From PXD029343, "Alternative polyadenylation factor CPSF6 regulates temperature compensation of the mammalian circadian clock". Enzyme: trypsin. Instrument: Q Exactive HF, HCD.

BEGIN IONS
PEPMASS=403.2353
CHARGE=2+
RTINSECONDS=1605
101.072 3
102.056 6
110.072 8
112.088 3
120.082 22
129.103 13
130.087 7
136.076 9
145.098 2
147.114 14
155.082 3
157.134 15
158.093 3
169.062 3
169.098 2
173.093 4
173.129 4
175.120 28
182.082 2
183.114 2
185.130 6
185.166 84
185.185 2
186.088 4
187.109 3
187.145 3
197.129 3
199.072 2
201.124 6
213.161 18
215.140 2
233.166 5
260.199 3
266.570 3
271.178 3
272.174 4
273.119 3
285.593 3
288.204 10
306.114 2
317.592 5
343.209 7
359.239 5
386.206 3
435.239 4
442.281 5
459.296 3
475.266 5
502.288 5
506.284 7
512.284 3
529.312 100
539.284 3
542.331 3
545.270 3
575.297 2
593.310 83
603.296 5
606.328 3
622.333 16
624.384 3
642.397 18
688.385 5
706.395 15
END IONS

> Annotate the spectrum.
175.120 -> y1, 288.204 -> y2, 435.239 -> y3, 593.310 -> y5, 706.395 -> y6, 213.161 -> b2, 158.093 -> y1-17, 271.178 -> y2-17, 442.281 -> y4-64, 529.312 -> y5-64, 575.297 -> y5-18, 642.397 -> y6-64, 688.385 -> y6-18, 185.166 -> a2, 173.129 -> internal-LS-28, 183.114 -> internal-LS-18, 201.124 -> internal-LS, 306.114 -> internal-SAM[+15.9949], 112.088 -> immonium R-17

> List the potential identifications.
VLSAM[+15.9949]IR
Match confidence: 99%
Other contenders: none close

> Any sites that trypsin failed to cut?
Count: 0.

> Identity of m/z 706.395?
The identity of the m/z 706.395 peak is y6: the last 6 residues (LSAMIR), charge 1+.

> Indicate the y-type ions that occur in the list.
y1, y2, y3, y5 and y6.

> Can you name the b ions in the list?
b2.